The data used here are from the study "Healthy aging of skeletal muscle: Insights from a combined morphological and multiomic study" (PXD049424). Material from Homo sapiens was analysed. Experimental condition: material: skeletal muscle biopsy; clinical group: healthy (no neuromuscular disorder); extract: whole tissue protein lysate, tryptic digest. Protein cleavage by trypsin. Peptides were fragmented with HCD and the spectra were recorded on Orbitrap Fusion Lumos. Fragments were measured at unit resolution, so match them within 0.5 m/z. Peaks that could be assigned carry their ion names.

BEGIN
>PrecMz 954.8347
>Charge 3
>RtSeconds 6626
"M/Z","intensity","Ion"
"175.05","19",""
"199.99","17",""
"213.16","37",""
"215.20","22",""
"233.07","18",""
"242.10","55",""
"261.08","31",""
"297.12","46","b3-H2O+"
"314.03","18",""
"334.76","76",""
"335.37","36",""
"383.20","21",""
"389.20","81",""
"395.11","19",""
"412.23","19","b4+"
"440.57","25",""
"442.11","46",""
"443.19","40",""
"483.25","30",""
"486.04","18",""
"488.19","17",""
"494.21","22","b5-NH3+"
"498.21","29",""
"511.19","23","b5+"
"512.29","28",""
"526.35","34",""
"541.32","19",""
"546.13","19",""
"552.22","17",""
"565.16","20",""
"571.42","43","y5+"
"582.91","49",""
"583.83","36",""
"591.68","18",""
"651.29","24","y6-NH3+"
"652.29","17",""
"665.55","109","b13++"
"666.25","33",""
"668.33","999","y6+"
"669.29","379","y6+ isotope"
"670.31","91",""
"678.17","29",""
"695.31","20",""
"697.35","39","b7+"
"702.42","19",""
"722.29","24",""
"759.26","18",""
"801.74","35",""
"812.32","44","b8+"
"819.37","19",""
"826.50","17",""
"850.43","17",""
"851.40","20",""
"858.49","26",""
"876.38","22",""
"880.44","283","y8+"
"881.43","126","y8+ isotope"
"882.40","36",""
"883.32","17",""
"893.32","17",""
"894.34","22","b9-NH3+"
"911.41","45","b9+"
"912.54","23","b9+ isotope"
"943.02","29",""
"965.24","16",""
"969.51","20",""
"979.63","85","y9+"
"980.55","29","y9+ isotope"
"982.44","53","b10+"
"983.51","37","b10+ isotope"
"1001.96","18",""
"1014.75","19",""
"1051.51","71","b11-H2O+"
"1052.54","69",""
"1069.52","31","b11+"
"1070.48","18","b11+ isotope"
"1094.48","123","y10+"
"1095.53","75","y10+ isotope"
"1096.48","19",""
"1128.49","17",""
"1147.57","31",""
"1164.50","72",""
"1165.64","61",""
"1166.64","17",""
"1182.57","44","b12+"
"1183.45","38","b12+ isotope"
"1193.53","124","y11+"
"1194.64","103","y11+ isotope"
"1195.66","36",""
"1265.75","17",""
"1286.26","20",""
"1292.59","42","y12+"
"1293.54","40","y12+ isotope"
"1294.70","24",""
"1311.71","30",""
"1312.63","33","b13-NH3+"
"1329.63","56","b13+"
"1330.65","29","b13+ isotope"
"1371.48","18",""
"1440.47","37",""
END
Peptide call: VTNPVGEDVASIFLQVVDVPDPPEAVR
Match probability: 0.99
PTMs: none
Molecular formula: C128H204N32O42
Precursor mass error: +0.4 ppm
Matched intensity: 63%
Backbone bonds with an ion: 16 of 26
Species: Homo sapiens
Neutral mass: 2861.482 Da
Order not shown by the fragments: V1-P4, G6-E7, L14-Q15, P20-D21, P23-R27